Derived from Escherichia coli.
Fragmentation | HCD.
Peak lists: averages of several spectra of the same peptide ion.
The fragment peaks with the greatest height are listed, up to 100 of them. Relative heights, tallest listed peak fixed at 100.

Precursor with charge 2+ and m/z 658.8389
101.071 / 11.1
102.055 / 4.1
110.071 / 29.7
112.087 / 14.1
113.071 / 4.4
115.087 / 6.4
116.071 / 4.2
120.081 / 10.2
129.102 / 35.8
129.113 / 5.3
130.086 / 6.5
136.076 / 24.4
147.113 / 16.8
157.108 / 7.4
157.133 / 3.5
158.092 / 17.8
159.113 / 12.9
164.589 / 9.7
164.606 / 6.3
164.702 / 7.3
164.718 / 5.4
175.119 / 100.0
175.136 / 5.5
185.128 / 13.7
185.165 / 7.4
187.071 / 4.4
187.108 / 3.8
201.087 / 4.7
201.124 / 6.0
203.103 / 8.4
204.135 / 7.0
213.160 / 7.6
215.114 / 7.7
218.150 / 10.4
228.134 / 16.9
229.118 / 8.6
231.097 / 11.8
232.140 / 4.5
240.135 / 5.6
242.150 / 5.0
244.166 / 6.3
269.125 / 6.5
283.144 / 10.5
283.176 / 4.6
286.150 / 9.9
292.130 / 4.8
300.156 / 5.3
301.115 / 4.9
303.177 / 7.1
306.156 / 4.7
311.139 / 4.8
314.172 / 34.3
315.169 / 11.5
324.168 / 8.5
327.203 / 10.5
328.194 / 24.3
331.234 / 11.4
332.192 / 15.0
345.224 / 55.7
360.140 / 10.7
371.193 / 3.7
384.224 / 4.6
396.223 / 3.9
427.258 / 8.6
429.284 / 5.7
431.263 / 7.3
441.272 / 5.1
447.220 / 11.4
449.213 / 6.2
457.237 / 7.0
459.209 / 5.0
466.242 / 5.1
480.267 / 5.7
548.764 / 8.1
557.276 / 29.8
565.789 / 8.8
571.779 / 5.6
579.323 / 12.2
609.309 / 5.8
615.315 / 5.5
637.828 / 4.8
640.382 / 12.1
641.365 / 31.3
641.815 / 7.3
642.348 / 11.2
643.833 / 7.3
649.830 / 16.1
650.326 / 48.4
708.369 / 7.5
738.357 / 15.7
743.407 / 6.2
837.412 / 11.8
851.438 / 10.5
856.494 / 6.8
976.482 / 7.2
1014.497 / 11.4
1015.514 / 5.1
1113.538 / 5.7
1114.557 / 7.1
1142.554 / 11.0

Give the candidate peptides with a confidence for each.
SVHREEIYQR
Reliability: 99%

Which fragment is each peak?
{"101.07": "immonium Q", "102.06": "immonium E", "110.07": "immonium H", "112.09": "immonium R-NH3", "129.11": "immonium R", "136.08": "immonium Y", "157.11": "y1-H2O", "158.09": "y1-NH3", "159.11": "a2", "175.12": "y1", "187.11": "b2", "286.15": "y2-NH3", "303.18": "y2", "306.16": "b3-H2O", "324.17": "b3", "449.21": "y3-NH3", "466.24": "y3", "480.27": "b4", "557.28": "y8-NH3++", "565.79": "y8++", "571.78": "b9++", "579.32": "y4", "609.31": "b5", "615.32": "y9++", "649.83": "precursor-H2O++", "650.33": "precursor-NH3++", "708.37": "y5", "738.36": "b6", "837.41": "y6", "851.44": "b7", "976.48": "y7-NH3", "1014.50": "b8", "1015.51": "b8 iso1", "1113.54": "y8-NH3", "1114.56": "a9", "1142.55": "b9"}

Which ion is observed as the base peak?
The signal at m/z 175.119 corresponds to y1, namely the last residue (R), charge 1+.

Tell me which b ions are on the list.
b2, b3, b4, b5, b6, b7, b8 and b9.

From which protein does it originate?
Carbon storage regulator (csrA, P69913), residues 41 to 50.

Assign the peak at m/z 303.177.
mz=303.177; ion=y2; description=the last 2 residues (QR), charge 1+